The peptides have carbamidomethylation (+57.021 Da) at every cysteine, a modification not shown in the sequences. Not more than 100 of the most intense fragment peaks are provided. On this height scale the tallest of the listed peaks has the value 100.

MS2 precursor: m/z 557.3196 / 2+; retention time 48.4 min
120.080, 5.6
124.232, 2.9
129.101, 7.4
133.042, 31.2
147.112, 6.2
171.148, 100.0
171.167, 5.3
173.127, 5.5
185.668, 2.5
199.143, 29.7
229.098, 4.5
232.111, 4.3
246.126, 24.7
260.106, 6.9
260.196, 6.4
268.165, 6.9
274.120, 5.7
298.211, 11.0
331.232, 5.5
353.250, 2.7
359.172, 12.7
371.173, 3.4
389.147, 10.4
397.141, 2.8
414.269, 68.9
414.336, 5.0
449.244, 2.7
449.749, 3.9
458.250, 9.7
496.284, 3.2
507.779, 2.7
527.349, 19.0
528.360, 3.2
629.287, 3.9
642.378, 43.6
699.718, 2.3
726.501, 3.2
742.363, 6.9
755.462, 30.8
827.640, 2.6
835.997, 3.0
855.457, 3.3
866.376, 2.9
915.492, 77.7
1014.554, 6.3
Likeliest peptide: VVCIDLPGLK (99%)
Modifications: only the fixed ones; Molecular formula: C50H88N12O14S; Error: -1.5 ppm; Explained intensity: 84%; Backbone bonds with an ion: 8 of 9; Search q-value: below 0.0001; Source protein: Exportin-2 (xpo-2, Q965V4); Location: 802-811; Taxon: Caenorhabditis elegans; Neutral mass: 1112.625 Da
Identified fragments:
y1 +K: 147.11
y2 +L: 260.20
y4 +PG: 414.27
y5 +L: 527.35
y6 +D: 642.38
y7 +I: 755.46
y8 +C: 915.49
y8 2+: 458.25
y9 +V: 1014.55
y9 2+: 507.78
b2 +VV: 199.14
b3 +C: 359.17
y1-H2O: 129.10
y8-H2O 2+: 449.24
a2: 171.15
internal VC-CO: 232.11
internal CI-CO: 246.13
internal VC: 260.11
internal LPG: 268.17
internal CI: 274.12
internal CID: 389.15
C(cam) immonium: 133.04

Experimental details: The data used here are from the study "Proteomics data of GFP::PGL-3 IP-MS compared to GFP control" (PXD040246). The specimen is from Caenorhabditis elegans. Recorded for this sample: material: embryos; treatment: heat stress (26 °C); extract: GFP-Trap immunoprecipitation. Enzymatic digestion was performed using trypsin. Instrument and fragmentation method: Orbitrap Exploris 480, HCD.